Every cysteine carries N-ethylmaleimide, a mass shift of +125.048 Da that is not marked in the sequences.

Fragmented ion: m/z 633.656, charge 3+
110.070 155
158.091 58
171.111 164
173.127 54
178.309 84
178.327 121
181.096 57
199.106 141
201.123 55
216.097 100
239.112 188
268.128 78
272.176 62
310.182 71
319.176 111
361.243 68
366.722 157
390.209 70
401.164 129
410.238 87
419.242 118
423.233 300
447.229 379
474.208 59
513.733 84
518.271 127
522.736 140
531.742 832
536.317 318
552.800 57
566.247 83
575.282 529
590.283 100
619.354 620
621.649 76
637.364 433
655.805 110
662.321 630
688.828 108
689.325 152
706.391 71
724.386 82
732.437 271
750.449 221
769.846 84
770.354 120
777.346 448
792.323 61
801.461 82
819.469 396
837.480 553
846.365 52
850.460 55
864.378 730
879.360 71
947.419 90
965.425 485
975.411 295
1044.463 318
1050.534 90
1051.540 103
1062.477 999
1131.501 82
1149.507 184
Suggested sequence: HTAILTLSPTSDSGAGAGSR [near certain, 99%]
Calculated monoisotopic mass: 1897.9494 Da; Intensity explained: 82%; Backbone bonds with an ion: 14 of 19; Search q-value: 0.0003
Annotation: 110.070 [imm H]; 158.091 [y1-17]; 171.111 [int. PT-28]; 173.127 [int. LS-28]; 181.096 [int. PT-18]; 199.106 [int. PT]; 201.123 [int. LS]; 216.097 [int. SGA]; 239.112 [b2]; 310.182 [b6-18^2]; 366.722 [b7-18^2]; 390.209 [y4]; 401.164 [int. PTSD]; 410.238 [b8-18^2]; 419.242 [b8^2]; 423.233 [b4]; 447.229 [y5]; 474.208 [y11-18^2]; 518.271 [y6]; 522.736 [y12-18^2]; 531.742 [y12^2]; 536.317 [b5]; 552.800 [b11-18^2]; 575.282 [y7]; 619.354 [b6-18]; 637.364 [b6]; 662.321 [y8]; 732.437 [b7-18]; 750.449 [b7]; 777.346 [y9]; 819.469 [b8-18]; 837.480 [b8]; 846.365 [y10-18]; 864.378 [y10]; 947.419 [y11-18]; 965.425 [y11]; 1044.463 [y12-18]; 1062.477 [y12]; 1131.501 [y13-18]; 1149.507 [y13]

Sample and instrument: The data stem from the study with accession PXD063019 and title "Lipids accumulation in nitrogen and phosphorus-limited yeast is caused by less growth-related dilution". Species in the dataset: Yarrowia lipolytica and Rhodotorula toruloides. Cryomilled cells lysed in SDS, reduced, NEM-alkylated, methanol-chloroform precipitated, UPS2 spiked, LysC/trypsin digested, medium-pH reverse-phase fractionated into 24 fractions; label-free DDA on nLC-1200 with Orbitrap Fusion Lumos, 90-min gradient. Sample details: strain: IFO0880; material: cells; method: label-free data-dependent acquisition, Orbitrap Fusion Lumos. Proteins were subjected to digestion with trypsin. The experiment used HCD for fragmentation.